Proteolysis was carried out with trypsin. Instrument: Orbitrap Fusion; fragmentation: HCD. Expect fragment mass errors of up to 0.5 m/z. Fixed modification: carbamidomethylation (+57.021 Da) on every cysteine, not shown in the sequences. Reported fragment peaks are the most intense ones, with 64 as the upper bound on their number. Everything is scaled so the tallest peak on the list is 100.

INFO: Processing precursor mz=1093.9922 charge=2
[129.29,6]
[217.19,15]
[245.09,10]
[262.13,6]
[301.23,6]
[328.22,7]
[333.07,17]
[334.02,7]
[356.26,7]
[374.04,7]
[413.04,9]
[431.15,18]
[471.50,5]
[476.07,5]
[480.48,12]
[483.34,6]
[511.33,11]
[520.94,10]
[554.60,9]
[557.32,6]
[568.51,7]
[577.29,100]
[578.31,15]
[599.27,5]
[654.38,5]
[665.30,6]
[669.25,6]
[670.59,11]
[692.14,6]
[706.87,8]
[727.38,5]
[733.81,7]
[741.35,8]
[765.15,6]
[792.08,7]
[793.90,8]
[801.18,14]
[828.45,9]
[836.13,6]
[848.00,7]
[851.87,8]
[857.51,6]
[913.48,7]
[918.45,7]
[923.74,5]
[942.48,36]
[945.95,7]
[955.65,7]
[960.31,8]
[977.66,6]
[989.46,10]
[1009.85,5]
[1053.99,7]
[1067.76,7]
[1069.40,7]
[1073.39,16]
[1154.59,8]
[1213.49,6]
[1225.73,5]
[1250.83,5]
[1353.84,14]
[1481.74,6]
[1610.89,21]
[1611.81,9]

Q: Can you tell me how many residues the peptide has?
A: The peptide is 21 residues long.

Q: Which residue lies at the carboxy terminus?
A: Glutamine, Q.

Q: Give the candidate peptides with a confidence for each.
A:
1. SRAPVEGMNPDAQGAEPFADQ: 0.99

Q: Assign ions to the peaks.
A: y5 at 577.29, b9 at 942.48, b16 at 1610.89, y3 at 333.07, y5 13C at 578.31, b13 at 1353.84, b5 at 511.33, y2-NH3 at 245.09, b8 at 828.45, b16 13C at 1611.81, b11 at 1154.59, b15++ at 741.35, a5 at 483.34, b15 at 1481.74, y2 at 262.13, b12 at 1225.73